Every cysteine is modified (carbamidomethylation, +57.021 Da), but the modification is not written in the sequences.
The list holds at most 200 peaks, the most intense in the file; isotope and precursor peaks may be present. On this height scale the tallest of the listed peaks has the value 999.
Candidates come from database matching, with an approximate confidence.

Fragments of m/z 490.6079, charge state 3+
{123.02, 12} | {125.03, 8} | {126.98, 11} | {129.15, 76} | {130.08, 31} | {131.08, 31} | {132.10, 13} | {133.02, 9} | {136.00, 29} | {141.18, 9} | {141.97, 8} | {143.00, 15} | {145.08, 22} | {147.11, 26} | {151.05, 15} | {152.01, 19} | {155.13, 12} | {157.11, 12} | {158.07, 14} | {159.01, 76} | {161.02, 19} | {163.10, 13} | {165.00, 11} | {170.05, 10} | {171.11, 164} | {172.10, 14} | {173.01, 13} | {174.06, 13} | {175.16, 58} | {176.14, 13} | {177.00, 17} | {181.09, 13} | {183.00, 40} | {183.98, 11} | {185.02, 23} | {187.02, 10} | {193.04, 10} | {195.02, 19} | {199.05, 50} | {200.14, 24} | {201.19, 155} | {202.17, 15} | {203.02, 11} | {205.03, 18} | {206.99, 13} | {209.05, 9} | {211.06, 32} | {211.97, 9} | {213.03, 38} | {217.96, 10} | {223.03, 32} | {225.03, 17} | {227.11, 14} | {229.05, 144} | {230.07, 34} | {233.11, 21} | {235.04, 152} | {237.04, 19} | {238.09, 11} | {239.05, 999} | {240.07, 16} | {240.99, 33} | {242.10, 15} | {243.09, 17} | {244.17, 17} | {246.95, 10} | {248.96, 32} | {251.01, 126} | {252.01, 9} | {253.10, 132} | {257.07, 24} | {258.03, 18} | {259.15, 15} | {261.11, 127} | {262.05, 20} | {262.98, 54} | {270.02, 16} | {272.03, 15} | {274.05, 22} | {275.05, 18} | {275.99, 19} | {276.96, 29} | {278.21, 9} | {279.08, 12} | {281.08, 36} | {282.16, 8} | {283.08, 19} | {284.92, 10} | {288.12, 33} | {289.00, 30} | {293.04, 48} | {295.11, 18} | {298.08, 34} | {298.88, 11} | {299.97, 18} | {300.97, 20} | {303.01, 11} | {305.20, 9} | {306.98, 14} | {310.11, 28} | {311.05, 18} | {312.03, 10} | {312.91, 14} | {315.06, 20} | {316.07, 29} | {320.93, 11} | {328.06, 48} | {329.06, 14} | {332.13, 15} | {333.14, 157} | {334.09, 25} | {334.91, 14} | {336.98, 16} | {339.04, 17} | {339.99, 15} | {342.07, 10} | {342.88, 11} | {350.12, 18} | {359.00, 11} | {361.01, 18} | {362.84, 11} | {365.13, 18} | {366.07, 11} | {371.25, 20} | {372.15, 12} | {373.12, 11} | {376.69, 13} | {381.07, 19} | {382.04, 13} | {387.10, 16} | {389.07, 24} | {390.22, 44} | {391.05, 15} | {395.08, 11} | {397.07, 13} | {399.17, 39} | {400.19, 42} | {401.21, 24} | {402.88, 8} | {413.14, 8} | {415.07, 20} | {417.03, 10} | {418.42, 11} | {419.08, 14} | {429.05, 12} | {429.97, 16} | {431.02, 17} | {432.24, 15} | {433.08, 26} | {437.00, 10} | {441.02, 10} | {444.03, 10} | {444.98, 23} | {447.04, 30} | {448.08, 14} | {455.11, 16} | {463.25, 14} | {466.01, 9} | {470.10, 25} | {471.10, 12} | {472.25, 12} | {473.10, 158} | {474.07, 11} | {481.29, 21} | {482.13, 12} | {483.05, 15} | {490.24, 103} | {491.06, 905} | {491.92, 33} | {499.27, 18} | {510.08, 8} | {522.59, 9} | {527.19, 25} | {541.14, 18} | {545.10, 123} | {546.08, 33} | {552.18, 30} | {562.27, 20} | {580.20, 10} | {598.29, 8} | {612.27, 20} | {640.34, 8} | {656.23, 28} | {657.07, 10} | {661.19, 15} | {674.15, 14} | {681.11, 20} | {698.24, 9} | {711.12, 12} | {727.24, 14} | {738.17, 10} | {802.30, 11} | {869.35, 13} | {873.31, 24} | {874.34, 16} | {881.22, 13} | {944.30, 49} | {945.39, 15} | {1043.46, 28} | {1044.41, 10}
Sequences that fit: {"VVEVVAAKEPDWK": "high, 99%"}
Mods: none
Molecular formula: C68H108N16O20
Precursor mass error: +6.3 ppm
Backbone bonds with an ion: 8 of 12
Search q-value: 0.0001
Source protein: Uncharacterized protein ORF120 (ORF120, F1D1E3)
Residues: 129-141
Order taken from the database: A7-E9, P10-D11
Marked peaks:
147.11 y1+
333.14 y2+
545.10 y4+
873.31 y7+
944.30 y8+
473.10 y8++
1043.46 y9+
199.05 b2+
328.06 b3+
527.19 y4-H2O+
656.23 y5-H2O+
171.11 a2+
159.01 immonium W
546.08 y4+ isotope
657.07 y5-H2O+ isotope
874.34 y7+ isotope
945.39 y8+ isotope
1044.41 y9+ isotope

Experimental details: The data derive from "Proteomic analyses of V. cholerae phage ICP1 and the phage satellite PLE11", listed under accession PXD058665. The study's record names Vibrio cholerae O1 biovar El Tor str. N16961 and Vibrio phage ICP1_2006_E. Sample conditions: strain: ICP1_2006_Dha_E deltaCRISPR deltacas2-3; material: purified ICP1 virions; genotype: PLE-negative host; treatment: infection with ICP1_2006_Dha_E deltaCRISPR deltacas2-3 at MOI 2.5. Protein digestion was performed with trypsin. These are HCD spectra acquired on Orbitrap Fusion Lumos. Expect fragment mass errors of up to 0.5 m/z.